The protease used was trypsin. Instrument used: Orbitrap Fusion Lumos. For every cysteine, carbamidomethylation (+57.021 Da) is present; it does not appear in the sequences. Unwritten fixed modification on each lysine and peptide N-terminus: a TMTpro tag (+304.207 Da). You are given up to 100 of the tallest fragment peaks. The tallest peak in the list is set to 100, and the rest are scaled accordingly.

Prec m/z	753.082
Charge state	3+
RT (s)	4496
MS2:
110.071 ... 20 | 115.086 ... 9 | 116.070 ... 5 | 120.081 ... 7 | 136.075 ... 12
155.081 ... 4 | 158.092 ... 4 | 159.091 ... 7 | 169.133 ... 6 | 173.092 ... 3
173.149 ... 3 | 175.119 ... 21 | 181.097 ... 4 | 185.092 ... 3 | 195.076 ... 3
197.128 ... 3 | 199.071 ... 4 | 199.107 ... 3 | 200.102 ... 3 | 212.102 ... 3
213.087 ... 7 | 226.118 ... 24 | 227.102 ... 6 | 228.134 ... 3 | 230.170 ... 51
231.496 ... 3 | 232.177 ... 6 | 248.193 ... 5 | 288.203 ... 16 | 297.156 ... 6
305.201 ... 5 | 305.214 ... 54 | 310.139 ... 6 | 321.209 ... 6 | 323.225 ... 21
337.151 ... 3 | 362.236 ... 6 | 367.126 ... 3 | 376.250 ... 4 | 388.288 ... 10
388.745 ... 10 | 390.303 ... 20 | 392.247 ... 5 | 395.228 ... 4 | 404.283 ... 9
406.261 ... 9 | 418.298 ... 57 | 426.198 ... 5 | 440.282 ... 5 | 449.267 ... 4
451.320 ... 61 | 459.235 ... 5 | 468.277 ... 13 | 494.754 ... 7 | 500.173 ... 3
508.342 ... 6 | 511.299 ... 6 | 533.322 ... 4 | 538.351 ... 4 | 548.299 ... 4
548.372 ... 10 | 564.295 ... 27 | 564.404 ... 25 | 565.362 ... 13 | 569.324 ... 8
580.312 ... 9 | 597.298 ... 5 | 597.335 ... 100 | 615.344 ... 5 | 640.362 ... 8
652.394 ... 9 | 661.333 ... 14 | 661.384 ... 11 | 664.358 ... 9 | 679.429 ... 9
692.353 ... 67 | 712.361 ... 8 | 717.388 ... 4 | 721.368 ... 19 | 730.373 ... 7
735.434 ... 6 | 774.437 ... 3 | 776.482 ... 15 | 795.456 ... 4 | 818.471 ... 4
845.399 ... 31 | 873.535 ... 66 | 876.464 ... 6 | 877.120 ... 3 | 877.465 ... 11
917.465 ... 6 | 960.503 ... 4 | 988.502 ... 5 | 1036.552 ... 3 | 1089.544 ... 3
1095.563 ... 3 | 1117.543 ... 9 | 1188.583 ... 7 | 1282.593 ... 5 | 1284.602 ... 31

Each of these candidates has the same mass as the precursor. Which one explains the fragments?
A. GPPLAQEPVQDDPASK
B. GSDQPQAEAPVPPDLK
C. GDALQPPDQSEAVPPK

Answer: B
How many b and y ions match? 4 for A, 14 for B and 5 for C.

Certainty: 0.99
Peak labels:
297.156 → int PQA
305.214 → tag ion
310.139 → int PPD
362.236 → b1
388.745 → y4^2+
426.198 → int PQAE
449.267 → b2
451.320 → y1
564.295 → b3
564.404 → y2
664.358 → a4
679.429 → y3
692.353 → b4
774.437 → y12-18^2+
776.482 → y4
873.535 → y5
917.465 → b6
960.503 → a7
988.502 → b7
1089.544 → a8
1117.543 → b8
1188.583 → b9